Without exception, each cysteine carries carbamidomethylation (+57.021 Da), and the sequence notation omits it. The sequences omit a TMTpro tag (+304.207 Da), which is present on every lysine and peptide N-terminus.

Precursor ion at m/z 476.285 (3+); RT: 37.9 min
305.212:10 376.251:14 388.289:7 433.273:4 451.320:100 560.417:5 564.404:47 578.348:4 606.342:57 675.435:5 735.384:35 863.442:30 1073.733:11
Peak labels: 305.212 [whole tag], 376.251 [b1], 451.320 [y1], 564.404 [y2], 578.348 [a3], 606.342 [b3], 675.435 [y3-NH3], 735.384 [b4], 863.442 [b5]
Peptide call: ATEEQLK
Conf.: 99%
Mods: only the fixed ones
Chemical formula: C50[13C]14H109N11[15N]4O20
Calculated monoisotopic mass: 1425.8324 Da
Bond coverage: 5 of 6
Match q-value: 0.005
Order not fixed by the main ion series: T2-E3

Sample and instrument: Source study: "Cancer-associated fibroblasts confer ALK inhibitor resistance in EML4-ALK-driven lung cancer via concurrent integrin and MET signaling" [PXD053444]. The biological source of the sample is Homo sapiens. Recorded for this sample: run type: fraction series; extract: whole proteome (no phospho-enrichment); tmt channels: vehicle (DMSO) or ALK inhibitor (AL1), monoculture or coculture with fibroblasts, 4 replicates each; fraction: 09. The peptides come from proteins digested with trypsin. The experiment used Q Exactive as its mass spectrometer.